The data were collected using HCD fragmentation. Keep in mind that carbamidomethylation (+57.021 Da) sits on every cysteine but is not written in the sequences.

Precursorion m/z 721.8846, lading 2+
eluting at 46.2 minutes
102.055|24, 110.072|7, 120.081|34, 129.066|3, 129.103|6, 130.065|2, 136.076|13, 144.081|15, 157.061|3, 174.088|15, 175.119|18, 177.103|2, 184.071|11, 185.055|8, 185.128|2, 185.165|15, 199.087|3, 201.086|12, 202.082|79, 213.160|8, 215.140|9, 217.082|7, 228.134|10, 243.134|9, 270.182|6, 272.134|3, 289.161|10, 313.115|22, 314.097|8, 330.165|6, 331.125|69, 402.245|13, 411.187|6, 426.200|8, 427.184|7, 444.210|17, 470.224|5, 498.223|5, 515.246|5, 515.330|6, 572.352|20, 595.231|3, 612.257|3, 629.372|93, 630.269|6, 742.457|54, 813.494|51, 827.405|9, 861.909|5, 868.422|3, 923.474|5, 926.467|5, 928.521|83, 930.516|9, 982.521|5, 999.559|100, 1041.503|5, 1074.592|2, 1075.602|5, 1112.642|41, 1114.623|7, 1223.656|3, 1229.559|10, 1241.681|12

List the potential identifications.
NSELADALGGLLNR
Confidence in the match: high

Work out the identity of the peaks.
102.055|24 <imm. E>, 110.072|7 <?>, 120.081|34 <?>, 129.066|3 <?>, 129.103|6 <?>, 130.065|2 <?>, 136.076|13 <?>, 144.081|15 <?>, 157.061|3 <?>, 174.088|15 <a2>, 175.119|18 <y1>, 177.103|2 <?>, 184.071|11 <b2-H2O>, 185.055|8 <b2-NH3>, 185.128|2 <internal-LA>, 185.165|15 <?>, 199.087|3 <?>, 201.086|12 <?>, 202.082|79 <b2>, 213.160|8 <?>, 215.140|9 <internal-EL-CO>, 217.082|7 <internal-SE>, 228.134|10 <internal-LN>, 243.134|9 <internal-EL>, 270.182|6 <?>, 272.134|3 <y2-NH3>, 289.161|10 <y2>, 313.115|22 <b3-H2O>, 314.097|8 <b3-NH3>, 330.165|6 <internal-SEL>, 331.125|69 <b3>, 402.245|13 <y3>, 411.187|6 <?>, 426.200|8 <b4-H2O>, 427.184|7 <b4-NH3>, 444.210|17 <b4>, 470.224|5 <?>, 498.223|5 <b5-NH3>, 515.246|5 <b5>, 515.330|6 <y4>, 572.352|20 <y5>, 595.231|3 <?>, 612.257|3 <b6-H2O>, 629.372|93 <y6>, 630.269|6 <b6>, 742.457|54 <y7>, 813.494|51 <y8>, 827.405|9 <?>, 861.909|5 <?>, 868.422|3 <?>, 923.474|5 <?>, 926.467|5 <?>, 928.521|83 <y9>, 930.516|9 <?>, 982.521|5 <?>, 999.559|100 <y10>, 1041.503|5 <?>, 1074.592|2 <?>, 1075.602|5 <?>, 1112.642|41 <y11>, 1114.623|7 <?>, 1223.656|3 <?>, 1229.559|10 <?>, 1241.681|12 <y12>

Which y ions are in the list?
y1, y2, y3, y4, y5, y6, y7, y8, y9, y10, y11 and y12.

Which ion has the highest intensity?
The signal at m/z 999.559 corresponds to y10, namely the last 10 residues (ADALGGLLNR), charge 1+.

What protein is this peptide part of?
Methionine--tRNA ligase, mitochondrial (MARS2, Q96GW9), residues 396 to 409.

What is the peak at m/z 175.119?
Ion y1 is the peak at m/z 175.119: the last residue (R), charge 1+.